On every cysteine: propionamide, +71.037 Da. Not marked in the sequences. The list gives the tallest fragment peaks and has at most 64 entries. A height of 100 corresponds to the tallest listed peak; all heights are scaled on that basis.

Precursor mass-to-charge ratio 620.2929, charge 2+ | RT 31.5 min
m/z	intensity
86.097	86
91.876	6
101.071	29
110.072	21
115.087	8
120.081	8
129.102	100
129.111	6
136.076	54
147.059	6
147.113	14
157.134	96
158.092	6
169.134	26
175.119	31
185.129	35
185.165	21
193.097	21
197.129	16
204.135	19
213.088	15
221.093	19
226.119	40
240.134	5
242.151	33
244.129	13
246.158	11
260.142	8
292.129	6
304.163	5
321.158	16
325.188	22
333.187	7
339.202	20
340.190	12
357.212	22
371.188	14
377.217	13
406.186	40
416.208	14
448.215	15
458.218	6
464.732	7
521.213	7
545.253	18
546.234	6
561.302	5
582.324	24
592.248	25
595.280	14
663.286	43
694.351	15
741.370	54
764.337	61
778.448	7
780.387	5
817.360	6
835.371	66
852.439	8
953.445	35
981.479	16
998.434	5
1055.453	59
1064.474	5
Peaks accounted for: [(175.119, "y1 +R"), (406.186, "y3 +CG"), (521.213, "y4 +D"), (592.248, "y5 +A"), (663.286, "y6 +A"), (764.337, "y7 +T"), (835.371, "y8 +A"), (998.434, "y9 +Y"), (1055.453, "y10 +G"), (185.129, "b2 +AI"), (242.151, "b3 +G"), (158.092, "y1-NH3"), (817.360, "y8-H2O"), (157.134, "a2"), (193.097, "int GY-CO"), (221.093, "int GY"), (226.119, "int ATA-H2O"), (244.129, "int ATA"), (292.129, "int GYA"), (86.097, "L/I immonium"), (136.076, "Y immonium")]
Likeliest peptide: AIGYATAADCGR
Estimated confidence: very high
Modifications: only the fixed ones
Monoisotopic mass: 1238.5714 Da
Organism: Homo sapiens
Measured neutral mass: 1238.571 Da
Order not shown by the fragments: A1-I2, C10-G11

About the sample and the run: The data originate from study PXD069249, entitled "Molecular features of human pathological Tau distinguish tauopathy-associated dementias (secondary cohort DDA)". The sample was sourced from Homo sapiens. Experimental condition: material: brain tissue, Brodmann area 39; extract: sarkosyl-insoluble fraction; clinical group: progressive supranuclear palsy. Proteins were proteolysed with trypsin. The mass spectrometer used was Q Exactive HF, with HCD as the fragmentation method.